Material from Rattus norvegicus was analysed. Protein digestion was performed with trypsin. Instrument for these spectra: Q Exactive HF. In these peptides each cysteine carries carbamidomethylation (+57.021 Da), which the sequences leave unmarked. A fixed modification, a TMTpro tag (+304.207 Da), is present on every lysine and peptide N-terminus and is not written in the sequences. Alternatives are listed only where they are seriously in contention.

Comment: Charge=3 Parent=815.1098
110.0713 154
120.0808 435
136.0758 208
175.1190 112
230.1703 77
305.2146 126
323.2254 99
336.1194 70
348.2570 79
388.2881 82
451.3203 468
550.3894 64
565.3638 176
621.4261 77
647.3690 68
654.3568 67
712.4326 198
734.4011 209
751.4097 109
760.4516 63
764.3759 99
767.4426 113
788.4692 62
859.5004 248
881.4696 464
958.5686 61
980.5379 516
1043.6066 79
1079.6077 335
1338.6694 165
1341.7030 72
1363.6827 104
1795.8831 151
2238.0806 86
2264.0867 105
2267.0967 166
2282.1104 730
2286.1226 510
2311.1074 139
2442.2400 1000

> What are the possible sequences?
VDGTGFVVYDGAVFFNK
Probability: 0.99

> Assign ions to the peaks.
| m/z | ion |
|---|---|
| 120.0808 | F immonium |
| 136.0758 | Y immonium |
| 305.2146 | tag ion |
| 336.1194 | int(YDG) |
| 451.3203 | y1 |
| 565.3638 | y2 |
| 712.4326 | y3 |
| 734.4011 | b5 |
| 859.5004 | y4 |
| 881.4696 | b6 |
| 958.5686 | y5 |
| 980.5379 | b7 |
| 1079.6077 | b8 |

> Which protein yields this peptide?
Adhesion G protein-coupled receptor L2 (Adgrl2, O88923), residues 211 to 227; number of other genes with the same peptide: 1.